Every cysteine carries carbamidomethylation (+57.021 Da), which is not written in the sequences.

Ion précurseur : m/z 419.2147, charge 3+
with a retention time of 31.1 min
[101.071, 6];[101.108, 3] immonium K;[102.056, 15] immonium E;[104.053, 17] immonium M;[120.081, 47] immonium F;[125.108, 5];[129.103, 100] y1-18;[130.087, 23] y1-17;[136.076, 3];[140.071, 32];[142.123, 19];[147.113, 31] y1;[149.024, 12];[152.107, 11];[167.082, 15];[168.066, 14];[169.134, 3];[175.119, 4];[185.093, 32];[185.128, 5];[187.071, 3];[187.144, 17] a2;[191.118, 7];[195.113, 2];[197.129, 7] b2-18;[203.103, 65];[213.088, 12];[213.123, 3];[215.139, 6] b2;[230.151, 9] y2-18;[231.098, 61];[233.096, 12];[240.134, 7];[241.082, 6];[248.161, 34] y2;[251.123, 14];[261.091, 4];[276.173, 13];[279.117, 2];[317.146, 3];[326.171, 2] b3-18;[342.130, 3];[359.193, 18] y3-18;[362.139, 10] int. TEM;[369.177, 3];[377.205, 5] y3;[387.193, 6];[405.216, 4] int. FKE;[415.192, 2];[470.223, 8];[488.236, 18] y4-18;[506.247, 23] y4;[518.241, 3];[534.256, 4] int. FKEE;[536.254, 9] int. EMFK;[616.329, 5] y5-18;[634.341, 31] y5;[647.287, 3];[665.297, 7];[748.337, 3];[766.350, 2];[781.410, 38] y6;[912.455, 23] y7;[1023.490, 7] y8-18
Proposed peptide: LTEMFKEETK (prob. 99%)
PTMs: none; Molecular formula: C55H90N12O19S; Calculated mass: 1254.6166 Da; Precursor mass error: +4.5 ppm; Intensity explained: 55%; Observed mass: 1254.622 Da; Order not shown by the fragments: L1-T2

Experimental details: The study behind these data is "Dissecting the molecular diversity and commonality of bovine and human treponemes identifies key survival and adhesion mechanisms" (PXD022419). Conditions of this sample: material: cell pellet. The proteins underwent trypsin digestion. The instrument was Q Exactive.